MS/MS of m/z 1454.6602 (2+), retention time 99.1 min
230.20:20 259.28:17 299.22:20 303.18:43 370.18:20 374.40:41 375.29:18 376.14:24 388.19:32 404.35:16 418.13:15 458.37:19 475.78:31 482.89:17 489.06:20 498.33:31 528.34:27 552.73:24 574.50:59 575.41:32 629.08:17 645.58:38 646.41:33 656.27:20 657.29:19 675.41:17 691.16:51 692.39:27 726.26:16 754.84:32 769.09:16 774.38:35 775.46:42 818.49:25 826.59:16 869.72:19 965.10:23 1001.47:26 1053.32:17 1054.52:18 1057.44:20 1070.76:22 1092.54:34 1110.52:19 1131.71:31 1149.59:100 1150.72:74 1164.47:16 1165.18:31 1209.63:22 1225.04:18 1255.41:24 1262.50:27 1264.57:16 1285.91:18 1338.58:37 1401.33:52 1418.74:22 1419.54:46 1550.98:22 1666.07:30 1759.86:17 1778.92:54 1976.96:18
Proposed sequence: TGTQSTDPDEVLDGDLDPFMEASLAQR
Reliability: fairly high, 90%
Lower-ranked matches: none
Chemical formula: C121H190N32O49S
Monoisotopic mass: 2907.3080 Da
Error: -0.7 ppm
Bond coverage: 11 of 26
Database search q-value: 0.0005
Species: Methylorubrum extorquens
Neutral mass: 2907.306 Da
Residues whose order the peaks leave open: T1-Q4, S5-D7, P8-V11, L12-D13, G14-L16, P18-M20, S23-L24, Q26-R27
Matched peaks: 303.18 is y2, 370.18 is b4-H2O, 374.40 is y3, 388.19 is b4, 458.37 is b5-NH3, 574.50 is y5, 645.58 is y6, 691.16 is b7, 774.38 is y7, 775.46 is y14(2+), 1131.71 is b11, 1149.59 is y10, 1150.72 is y10 M+1, 1264.57 is y11, 1759.86 is b17

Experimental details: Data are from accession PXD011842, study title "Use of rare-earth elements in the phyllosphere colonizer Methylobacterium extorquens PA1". The sample was obtained from Methylorubrum extorquens PA1. Sample conditions: strain: PA1; material: bacterial cells. Protein digestion was performed with trypsin. MS instrument: Orbitrap Fusion | fragmentation: HCD. MS2 resolution: low (0.5 m/z tolerance).